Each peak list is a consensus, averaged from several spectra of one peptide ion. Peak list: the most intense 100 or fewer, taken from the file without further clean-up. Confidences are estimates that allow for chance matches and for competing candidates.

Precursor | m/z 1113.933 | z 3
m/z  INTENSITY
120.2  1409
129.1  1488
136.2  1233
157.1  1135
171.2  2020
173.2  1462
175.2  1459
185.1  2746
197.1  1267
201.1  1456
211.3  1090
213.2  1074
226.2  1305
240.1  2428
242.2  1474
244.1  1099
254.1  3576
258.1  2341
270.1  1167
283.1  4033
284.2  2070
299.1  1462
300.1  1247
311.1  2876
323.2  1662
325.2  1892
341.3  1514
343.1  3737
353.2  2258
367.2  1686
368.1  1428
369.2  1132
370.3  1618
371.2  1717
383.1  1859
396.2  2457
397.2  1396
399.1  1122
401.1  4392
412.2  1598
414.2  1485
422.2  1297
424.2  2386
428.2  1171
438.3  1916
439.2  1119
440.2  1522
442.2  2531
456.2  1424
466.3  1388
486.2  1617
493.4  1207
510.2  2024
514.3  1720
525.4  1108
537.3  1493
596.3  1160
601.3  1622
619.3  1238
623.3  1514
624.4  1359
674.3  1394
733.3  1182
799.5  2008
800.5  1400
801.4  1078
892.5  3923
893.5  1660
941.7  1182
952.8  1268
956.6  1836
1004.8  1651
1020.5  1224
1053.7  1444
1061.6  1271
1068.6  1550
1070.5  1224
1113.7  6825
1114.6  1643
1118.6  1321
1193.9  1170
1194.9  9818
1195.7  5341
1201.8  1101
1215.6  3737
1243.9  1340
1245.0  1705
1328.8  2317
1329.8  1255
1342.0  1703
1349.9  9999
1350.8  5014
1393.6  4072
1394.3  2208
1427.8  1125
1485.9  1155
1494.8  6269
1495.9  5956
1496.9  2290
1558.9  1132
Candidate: VASIALSPNVPGQIFMGVMVNPPKPGDISYLK (99%)
Modifications: none
Elemental formula: C153H247N37O42S2
Monoisotopic mass: 3338.7771 Da
Explained intensity: 38%
Stretches of unproven order: V1-A2, P8-V10, P11-Q13, I14-F15, M16-V18, N21-P23, P25-D27, S29-K32
Ion assignments:
| m/z | ion |
|---|---|
| 120.2 | immonium F |
| 129.1 | y1-H2O |
| 136.2 | immonium Y |
| 171.2 | b2 |
| 240.1 | b3-H2O |
| 242.2 | y2-H2O |
| 258.1 | b3 |
| 353.2 | b4-H2O |
| 371.2 | b4 |
| 414.2 | a5 |
| 424.2 | b5-H2O |
| 442.2 | b5 |
| 510.2 | y4 |
| 537.3 | b6-H2O |
| 623.3 | y5 |
| 892.5 | y8 |
| 893.5 | y8 iso1 |
| 1020.5 | y9 |
| 1053.7 | y19 2+ |
| 1194.9 | y22 2+ |
| 1215.6 | b24-H2O 2+ |
| 1328.8 | y12 |
| 1349.9 | y25 2+ |
| 1393.6 | y26 2+ |
| 1427.8 | y13 |
| 1494.8 | b15 |
| 1495.9 | b15 iso1 |
| 1558.9 | y14 |

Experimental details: The biological material was derived from Zea mays. Frag. method: HCD. Fragment masses are of low resolution, good to about 0.5 m/z.